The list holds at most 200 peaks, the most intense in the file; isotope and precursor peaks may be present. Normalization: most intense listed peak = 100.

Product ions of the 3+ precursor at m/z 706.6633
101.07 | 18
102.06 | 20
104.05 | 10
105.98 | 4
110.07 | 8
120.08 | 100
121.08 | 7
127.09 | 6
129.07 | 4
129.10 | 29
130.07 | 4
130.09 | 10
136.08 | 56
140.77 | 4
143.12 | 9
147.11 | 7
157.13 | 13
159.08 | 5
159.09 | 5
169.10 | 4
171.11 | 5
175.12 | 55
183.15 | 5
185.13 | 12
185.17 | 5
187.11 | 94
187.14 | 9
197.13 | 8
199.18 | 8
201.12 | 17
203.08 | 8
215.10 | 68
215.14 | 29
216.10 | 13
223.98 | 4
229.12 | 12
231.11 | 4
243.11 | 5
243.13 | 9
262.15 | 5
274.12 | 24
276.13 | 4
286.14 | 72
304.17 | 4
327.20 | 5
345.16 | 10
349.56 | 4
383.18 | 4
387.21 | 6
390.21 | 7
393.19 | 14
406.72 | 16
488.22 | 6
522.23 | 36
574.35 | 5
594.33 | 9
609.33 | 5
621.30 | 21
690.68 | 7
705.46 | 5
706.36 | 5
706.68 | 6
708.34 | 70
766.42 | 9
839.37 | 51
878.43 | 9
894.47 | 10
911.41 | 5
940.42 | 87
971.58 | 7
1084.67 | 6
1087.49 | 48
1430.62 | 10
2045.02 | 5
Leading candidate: DVAM[Oxidation]AALTNQFTMSVESMR
Certainty: 99%
Error: +4.2 ppm; Bond coverage: 10 of 18; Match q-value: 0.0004; Stretches of unproven order: D1-V2, M4-Q10, S17-M18
Identified fragments: 101.07 imm Q; 102.06 imm E; 104.05 imm M; 120.08 imm F; 121.08 imm F 13C; 143.12 VA-CO internal; 157.13 AL-CO internal; 171.11 VA internal; 175.12 y1; 185.13 AL internal; 187.11 a2; 187.14 LT-CO internal; 197.13 LT-H2O internal; 201.12 VE-CO internal; 215.10 b2; 215.14 LT internal; 216.10 TN internal; 229.12 VE internal; 243.11 NQ internal; 276.13 QF internal; 286.14 b3; 393.19 y3; 522.23 y4; 621.30 y5; 708.34 y6; 839.37 y7; 940.42 y8; 1087.49 y9

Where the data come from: The specimen is from Trypanosoma brucei. Conditions of this sample: material: cells; time: bloodstream form. For digestion, trypsin was used. MS instrument: Q Exactive. These are deconvoluted peaks, so an ion of higher charge, the precursor included, can appear at its 1+ m/z.